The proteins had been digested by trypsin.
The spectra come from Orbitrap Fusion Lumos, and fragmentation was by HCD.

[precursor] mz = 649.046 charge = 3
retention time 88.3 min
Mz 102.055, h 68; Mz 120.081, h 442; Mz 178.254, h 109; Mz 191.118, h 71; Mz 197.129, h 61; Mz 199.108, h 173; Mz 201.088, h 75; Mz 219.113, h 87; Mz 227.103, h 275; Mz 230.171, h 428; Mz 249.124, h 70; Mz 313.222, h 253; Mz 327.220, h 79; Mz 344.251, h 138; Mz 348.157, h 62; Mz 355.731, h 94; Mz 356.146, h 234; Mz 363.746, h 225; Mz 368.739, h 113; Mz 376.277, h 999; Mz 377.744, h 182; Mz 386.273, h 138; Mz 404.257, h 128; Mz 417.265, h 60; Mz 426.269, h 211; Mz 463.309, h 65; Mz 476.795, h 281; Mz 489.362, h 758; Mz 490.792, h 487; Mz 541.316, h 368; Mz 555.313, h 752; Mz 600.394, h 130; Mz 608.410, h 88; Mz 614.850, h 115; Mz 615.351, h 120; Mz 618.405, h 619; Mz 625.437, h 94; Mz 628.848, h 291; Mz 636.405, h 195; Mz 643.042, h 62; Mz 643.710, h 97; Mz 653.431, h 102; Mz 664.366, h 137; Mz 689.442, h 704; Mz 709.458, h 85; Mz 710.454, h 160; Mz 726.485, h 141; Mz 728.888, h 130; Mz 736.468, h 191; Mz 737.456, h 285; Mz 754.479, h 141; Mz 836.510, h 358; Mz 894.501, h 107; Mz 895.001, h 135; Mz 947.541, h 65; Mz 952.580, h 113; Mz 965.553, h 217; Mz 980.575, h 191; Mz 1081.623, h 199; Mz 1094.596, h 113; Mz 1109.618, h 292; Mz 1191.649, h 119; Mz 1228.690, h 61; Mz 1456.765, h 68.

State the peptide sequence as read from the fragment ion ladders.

A neutral mass of 1944.116 Da follows from the precursor at m/z 649.046 with charge 3+.

We read the y series from the C-terminus, starting from water plus a proton (19.018):
y1 376.277: +357.259 = K(+229.16)
y2 489.362: +113.085 = L/I
y3 618.405: +129.043 = E
y4 689.442: +71.037 = A
y5 836.510: +147.068 = F
y6 965.553: +129.043 = E
y7 1094.596: +129.043 = E
y8 1191.649: +97.053 = P
Whole peptide (MH+) minus the last y ion: 753.47 = a gap, left open

b ions in order from the N-terminus, measured from a proton (1.007):
b1 386.273: +385.266 = R with the terminal +229.16
b 653.431: +267.158 = a gap, left open
b 754.479: +101.048 = T
b 980.575: +226.096 = possibly E + P
b 1109.618: +129.043 = E
b 1456.765: +347.147 = a gap, left open
From the end of the b ladder to the whole peptide (MH+, less water): 470.35 = possibly K(+229.16) + L/I

These singly charged ions give only part of the sequence: [TMT6plex]-R[267.158 Da]TPEEFAELK[TMT6plex]. Mass does not tell L from I, so L stands for either.

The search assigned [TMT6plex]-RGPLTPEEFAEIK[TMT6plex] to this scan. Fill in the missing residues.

267.158 Da is GPL, whose residues add up to 267.158.
Total: 1944.109 Da calculated, 1944.116 Da from the precursor.

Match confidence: 99%
Interpreted peaks: immonium E (102.055); immonium F (120.081); internal FA-CO (191.118); internal TP (199.108); internal AE (201.088); internal FA (219.113); internal PE (227.103); intact tag (230.171); b4²⁺ (327.220); internal EFA (348.157); internal PEE (356.146); b5-H2O²⁺ (368.739); y1 (376.277); b5²⁺ (377.744); b1 (386.273); b6-H2O²⁺ (417.265); b6²⁺ (426.269); y2 (489.362); b7²⁺ (490.792); b8²⁺ (555.313); y3-H2O (600.394); y3 (618.405); a4 (625.437); b9²⁺ (628.848); b4-NH3 (636.405); p-H2O³⁺ (643.042); b4 (653.431); b10²⁺ (664.366); y4 (689.442); a5 (726.485); b11²⁺ (728.888); b5-H2O (736.468); b5-NH3 (737.456); b5 (754.479); y5 (836.510); y6-H2O (947.541); a7 (952.580); y6 (965.553); b7 (980.575); a8 (1081.623); y7 (1094.596); b8 (1109.618); y8 (1191.649); b11 (1456.765)